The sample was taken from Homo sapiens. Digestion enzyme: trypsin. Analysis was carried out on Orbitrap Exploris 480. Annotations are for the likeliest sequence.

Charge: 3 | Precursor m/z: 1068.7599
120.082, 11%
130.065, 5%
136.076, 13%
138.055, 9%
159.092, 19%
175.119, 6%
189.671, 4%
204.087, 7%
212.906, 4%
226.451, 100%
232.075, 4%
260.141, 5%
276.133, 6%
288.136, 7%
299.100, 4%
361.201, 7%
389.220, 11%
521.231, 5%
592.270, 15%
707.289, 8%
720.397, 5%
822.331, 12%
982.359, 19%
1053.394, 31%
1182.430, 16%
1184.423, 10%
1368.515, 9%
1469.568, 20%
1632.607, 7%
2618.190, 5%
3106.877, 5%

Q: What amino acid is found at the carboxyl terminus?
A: Residue: arginine (R).

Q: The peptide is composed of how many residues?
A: Residue count: 26.

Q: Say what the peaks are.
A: immonium F = 120.082, immonium Y = 136.076, immonium W = 159.092, y1 = 175.119, internal AC[Carbamidomethyl] = 232.075, internal TW-CO = 260.141, b2 = 276.133, internal TW = 288.136, y2 = 361.201, b3 = 389.220, y3 = 521.231, y4 = 592.270, y5 = 707.289, y6 = 822.331, y7 = 982.359, y8 = 1053.394, y9 = 1182.430, y10 = 1368.515, y11 = 1469.568, y12 = 1632.607

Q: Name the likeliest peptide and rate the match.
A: QFLYGGC[Carbamidomethyl]EGNANNFYTWEAC[Carbamidomethyl]DDAC[Carbamidomethyl]WR (very strong)

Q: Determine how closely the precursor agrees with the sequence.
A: The calculated m/z equals 1068.7605; accordingly, the error equals -0.6 ppm.